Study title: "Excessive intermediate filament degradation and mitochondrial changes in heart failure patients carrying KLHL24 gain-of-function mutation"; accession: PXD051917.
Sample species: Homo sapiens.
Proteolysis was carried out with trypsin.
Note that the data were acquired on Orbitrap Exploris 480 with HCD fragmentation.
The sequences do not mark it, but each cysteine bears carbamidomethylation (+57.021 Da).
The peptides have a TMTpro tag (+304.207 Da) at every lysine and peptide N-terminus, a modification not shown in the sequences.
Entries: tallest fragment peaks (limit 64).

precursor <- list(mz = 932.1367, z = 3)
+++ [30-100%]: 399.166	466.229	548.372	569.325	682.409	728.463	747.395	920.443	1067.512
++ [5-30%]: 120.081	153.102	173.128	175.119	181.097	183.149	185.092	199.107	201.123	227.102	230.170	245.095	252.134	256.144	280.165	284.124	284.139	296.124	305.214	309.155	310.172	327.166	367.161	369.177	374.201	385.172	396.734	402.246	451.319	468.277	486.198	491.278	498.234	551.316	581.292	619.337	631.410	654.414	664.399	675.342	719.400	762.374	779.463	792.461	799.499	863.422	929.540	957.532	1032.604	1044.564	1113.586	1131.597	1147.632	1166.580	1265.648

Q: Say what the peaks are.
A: Imm-F (120.081) | y1 (175.119) | intact tag (305.214) | internal-PWD (399.166) | y3 (402.246) | internal-SPWD (486.198) | b2 (491.278) | internal-PWDV (498.234) | b3 (619.337) | y6 (675.342) | a4 (719.400) | b4 (747.395) | y7 (762.374) | y8 (863.422) | y9 (920.443) | a6 (929.540) | b6 (957.532) | b7 (1044.564) | y10 (1067.512) | b8-H2O (1113.586) | b8 (1131.597) | y11 (1166.580) | y12 (1265.648)

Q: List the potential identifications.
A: {"GEQQPISSPWDVVFGTSGSEVQR": "99%"}
Looks chimeric with: YTLPPGVDPTQVSSSLSPEGTLTVEAPM[+15.9949]PK, 4+, precursor 931.50. Ions: y1 (451.319) | y2 (548.372) | b2 (569.325) | b3 (682.409) | b4 (779.463) | y4 (792.461) | b7 (1032.604) | b8 (1147.632)